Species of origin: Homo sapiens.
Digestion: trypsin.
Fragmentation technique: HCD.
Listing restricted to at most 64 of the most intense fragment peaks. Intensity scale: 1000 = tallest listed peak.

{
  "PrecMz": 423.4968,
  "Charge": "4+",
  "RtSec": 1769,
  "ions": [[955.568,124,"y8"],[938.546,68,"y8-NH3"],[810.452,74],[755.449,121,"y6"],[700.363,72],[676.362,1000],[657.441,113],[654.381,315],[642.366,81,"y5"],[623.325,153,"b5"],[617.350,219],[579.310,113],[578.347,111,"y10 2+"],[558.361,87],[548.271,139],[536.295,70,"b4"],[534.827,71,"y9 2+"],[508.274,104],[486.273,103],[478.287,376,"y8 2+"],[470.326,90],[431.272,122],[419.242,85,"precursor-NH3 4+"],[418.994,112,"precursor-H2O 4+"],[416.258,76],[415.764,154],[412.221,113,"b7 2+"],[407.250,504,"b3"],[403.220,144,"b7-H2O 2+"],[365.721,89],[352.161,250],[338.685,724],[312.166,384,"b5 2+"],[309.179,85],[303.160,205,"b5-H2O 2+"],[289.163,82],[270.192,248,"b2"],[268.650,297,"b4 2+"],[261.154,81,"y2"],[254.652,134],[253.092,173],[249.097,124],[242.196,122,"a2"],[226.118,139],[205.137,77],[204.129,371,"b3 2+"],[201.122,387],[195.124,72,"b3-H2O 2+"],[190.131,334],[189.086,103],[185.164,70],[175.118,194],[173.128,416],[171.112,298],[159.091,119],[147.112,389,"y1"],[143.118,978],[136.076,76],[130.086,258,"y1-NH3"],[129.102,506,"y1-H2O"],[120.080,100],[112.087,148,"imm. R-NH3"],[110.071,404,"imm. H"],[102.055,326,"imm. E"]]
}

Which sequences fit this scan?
{"RIHESLSLLRPQNK": "99%"}

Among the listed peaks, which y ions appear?
y1, y2, y5, y6, y8, y9 and y10.

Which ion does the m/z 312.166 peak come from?
m/z 312.166, ion b5 2+, the first 5 residues (RIHES), charge 2+.

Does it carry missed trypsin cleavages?
Total missed: 1 (after R1).

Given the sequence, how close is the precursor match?
Referenced to the computed m/z of 423.4982, the error is -3.4 ppm.